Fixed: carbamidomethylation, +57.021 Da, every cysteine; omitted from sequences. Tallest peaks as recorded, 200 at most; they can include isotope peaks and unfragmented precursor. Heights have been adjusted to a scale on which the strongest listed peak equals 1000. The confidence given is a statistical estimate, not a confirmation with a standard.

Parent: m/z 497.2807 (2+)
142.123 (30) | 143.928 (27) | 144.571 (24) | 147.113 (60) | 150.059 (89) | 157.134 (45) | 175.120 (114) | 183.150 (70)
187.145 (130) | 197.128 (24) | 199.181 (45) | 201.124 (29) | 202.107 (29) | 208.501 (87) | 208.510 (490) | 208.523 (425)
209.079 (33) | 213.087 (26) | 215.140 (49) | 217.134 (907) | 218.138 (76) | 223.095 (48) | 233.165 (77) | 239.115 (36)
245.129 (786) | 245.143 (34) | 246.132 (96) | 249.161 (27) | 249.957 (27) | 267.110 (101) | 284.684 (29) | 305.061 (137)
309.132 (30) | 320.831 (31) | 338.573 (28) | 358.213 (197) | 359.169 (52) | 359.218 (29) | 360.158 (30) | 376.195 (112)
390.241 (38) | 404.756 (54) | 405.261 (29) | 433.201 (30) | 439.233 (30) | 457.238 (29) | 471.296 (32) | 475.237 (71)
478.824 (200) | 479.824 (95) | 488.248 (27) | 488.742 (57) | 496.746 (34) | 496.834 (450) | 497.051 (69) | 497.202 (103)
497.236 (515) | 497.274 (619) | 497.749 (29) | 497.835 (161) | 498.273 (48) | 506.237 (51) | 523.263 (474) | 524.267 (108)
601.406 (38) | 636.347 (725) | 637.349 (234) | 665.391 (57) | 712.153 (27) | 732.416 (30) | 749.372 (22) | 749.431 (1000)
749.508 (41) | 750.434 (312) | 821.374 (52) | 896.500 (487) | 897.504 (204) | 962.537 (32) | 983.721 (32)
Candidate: PFIIFSNR (confidence 99%)
Theoretical neutral mass: 992.5444 Da
Mass error: +2.5 ppm
Explained intensity: 53%
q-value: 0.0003
Protein match: Prolow-density lipoprotein receptor-related protein 1 (Lrp1, Q91ZX7)
Organism: Mus musculus
Residues whose order the peaks leave open: S6-N7
Annotated peaks:
ion	m/z
y1	175.12
y3	376.20
y4	523.26
y5	636.35
y6	749.43
y7	896.50
b2	245.13
b3	358.21
b4	471.30
y3-NH3	359.17
y4-NH3	506.24
a2	217.13
a2 iso1	218.14
b2 iso1	246.13
b3 iso1	359.22
y4 iso1	524.27
y5 iso1	637.35
y6 iso1	750.43
y7 iso1	897.50

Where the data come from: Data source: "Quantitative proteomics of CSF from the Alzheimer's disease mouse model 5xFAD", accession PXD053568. The sample analysed here came from Mus musculus. 5 µL CSF digested with LysC/trypsin in ammonium bicarbonate with deoxycholate, reduced and alkylated, STAGE-tip C18 desalting; EASY-nLC 1000, 120 min gradient, Q Exactive HF, DDA and DIA; label-free quantification. The sample: material: cerebrospinal fluid. Proteins were cut into peptides with trypsin. Fragmentation: HCD; instrument: Q Exactive HF.